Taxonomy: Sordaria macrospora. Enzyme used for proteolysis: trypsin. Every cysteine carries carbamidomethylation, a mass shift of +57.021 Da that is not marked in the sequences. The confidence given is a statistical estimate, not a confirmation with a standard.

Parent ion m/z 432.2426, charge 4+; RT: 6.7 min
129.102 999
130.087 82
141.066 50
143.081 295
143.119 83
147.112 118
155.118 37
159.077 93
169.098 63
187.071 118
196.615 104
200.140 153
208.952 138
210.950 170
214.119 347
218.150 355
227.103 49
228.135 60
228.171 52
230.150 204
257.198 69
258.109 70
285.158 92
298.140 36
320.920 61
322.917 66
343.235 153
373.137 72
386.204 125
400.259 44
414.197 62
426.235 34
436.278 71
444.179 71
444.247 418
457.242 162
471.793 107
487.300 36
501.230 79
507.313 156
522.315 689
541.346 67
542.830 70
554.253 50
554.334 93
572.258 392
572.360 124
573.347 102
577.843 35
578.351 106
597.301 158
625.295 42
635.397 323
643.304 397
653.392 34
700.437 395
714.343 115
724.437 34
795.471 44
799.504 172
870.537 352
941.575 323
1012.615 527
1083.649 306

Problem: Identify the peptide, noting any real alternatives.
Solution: AKADADAAAAAVKKPEAK
P(correct): 99%

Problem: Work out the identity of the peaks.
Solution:
- 129.102: y(1)-H2O
- 130.087: y(1)-NH3
- 143.081: int. AA
- 147.112: y(1)
- 159.077: int. AD-CO
- 187.071: int. AD
- 200.140: b(2)
- 214.119: int. AAA
- 218.150: y(2)
- 227.103: int. PE
- 228.171: int. VK
- 257.198: int. KK
- 258.109: int. ADA
- 285.158: int. AAAA
- 298.140: int. PEA
- 373.137: int. ADAD
- 386.204: b(4)
- 400.259: y(7)++
- 426.235: y(4)-H2O
- 444.247: y(4)
- 457.242: b(5)
- 554.253: b(6)-H2O
- 554.334: y(5)-H2O
- 572.258: b(6)
- 577.843: y(12)++
- 625.295: b(7)-H2O
- 643.304: b(7)
- 700.437: y(6)
- 714.343: b(8)
- 799.504: y(7)
- 870.537: y(8)
- 941.575: y(9)
- 1012.615: y(10)
- 1083.649: y(11)

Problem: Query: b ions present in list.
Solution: b2, b4, b5, b6, b7 and b8.